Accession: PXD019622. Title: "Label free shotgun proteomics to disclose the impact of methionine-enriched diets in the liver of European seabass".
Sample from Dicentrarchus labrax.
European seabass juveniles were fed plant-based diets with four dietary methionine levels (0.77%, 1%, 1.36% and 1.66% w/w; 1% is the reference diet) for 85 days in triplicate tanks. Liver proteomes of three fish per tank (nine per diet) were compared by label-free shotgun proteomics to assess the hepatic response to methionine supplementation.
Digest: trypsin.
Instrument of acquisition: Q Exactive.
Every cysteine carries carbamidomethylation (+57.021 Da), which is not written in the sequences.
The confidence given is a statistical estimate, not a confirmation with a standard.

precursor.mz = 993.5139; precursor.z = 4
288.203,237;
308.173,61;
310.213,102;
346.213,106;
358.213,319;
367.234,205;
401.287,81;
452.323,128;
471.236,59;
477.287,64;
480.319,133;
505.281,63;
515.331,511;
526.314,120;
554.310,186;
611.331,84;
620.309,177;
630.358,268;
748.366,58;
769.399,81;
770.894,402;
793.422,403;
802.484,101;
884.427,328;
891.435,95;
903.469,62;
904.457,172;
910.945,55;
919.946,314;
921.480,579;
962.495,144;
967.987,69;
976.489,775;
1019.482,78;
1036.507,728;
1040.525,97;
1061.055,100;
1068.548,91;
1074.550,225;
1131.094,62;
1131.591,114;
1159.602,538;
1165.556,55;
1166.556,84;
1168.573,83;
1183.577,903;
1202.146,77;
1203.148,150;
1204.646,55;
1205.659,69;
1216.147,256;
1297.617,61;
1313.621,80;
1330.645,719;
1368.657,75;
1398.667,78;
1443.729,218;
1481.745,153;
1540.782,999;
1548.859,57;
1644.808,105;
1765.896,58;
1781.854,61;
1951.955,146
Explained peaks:
- 288.203: y2+
- 401.287: y3+
- 515.331: y4+
- 630.358: y5+
- 793.422: y6+
- 921.480: y7+
- 1036.507: y8+
- 1183.577: y9+
- 1330.645: y10+
- 1443.729: y11+
- 1540.782: y12+
- 770.894: y12++
- 346.213: b3+
- 554.310: b5+
- 611.331: b6+
- 769.399: b8+
- 884.427: b9+
- 1040.525: b11+
- 1168.573: b12+
- 1297.617: b13+
- 1368.657: b14+
- 1481.745: b15+
- 1644.808: b16+
- 1781.854: b17+
- 891.435: b17++
- 919.946: b18++
- 1951.955: b19+
- 976.489: b19++
- 1074.550: b21++
- 1131.094: b22++
- 1159.602: b23++
- 1216.147: b24++
- 903.469: y7-H2O+
- 904.457: y7-NH3+
- 1019.482: y8-NH3+
- 1165.556: y9-H2O+
- 1166.556: y9-NH3+
- 1313.621: y10-NH3+
- 910.945: b18-H2O++
- 526.314: a5+
- 308.173: internal-VAH
- 310.213: internal-IPV
- 358.213: internal-PLF
- 367.234: internal-GIPV
- 471.236: internal-IYHG
- 480.319: internal-PVLGI
- 505.281: internal-PLFF
- 620.309: internal-PLFFD
- 748.366: internal-PLFFDQ
- 1131.591: b22++ 13C
Rank 1: VFVAHGGTN[Deamidated]GVQEAIYHGIPVLGIPLFFDQYDNLLR
Conf.: secure, 98%
Monoisotopic mass: 3970.0418 Da; Matched intensity: 91%; Backbone bonds with an ion: 28 of 35; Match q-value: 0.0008; Protein: UDP-glucuronosyltransferase (ugt5d1, A0A8C4DWD0); Species: Dicentrarchus labrax